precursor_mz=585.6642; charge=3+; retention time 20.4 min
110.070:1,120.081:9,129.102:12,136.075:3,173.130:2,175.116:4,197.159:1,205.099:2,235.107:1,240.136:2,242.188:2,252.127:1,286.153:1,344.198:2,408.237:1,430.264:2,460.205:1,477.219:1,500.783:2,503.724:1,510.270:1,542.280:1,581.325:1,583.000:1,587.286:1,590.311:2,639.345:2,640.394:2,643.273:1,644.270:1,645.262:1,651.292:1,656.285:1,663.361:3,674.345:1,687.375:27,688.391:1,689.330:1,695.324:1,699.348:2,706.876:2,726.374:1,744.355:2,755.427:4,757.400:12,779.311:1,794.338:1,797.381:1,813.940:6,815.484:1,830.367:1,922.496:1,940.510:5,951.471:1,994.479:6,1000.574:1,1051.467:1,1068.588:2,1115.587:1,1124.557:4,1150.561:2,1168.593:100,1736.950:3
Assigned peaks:
ion	m/z
y1	175.12
y7	687.38
y7(2+)	344.20
y8	815.48
y8(2+)	408.24
y10(2+)	500.78
y11	1115.59
y13(2+)	663.36
y14(2+)	706.88
y15(2+)	757.40
y16(2+)	813.94
b2	242.19
b4	430.26
b6	640.39
b7	755.43
b9	940.51
b10	1068.59
b9-18	922.50
int(PIDGQK)	639.35
Assignment: KLTSPIDGQKPGTSGLR
Confidence in the match: high, 99%
Next best: none
Mods: none | Error: +1.2 ppm | Matched intensity: 31% | Bonds covered: 9 of 16 | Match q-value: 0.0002 | Source protein: phosphoglucomutase (alpha-D-glucose-1,6-bisphosphate-dependent) (E5676_scaffold426G00420, A0A5D3E3W5) | Protein positions: 9-25 | Order not shown by the fragments: P5-I6, G8-Q9, P11-L16

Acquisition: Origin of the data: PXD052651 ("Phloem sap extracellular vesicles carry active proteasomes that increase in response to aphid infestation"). In terms of species, the sample is from Cucumis melo var. momordica. The study characterises the proteome of extracellular vesicles isolated from melon phloem sap and asks how it changes in response to aphid infestation. Vesicle samples from aphid-infested and non-infested plants were analysed; each run holds two pooled samples, with two runs per condition. The sample: material: phloem sap extracellular vesicles. Digestion protease: trypsin. Instrument: TripleTOF 5600.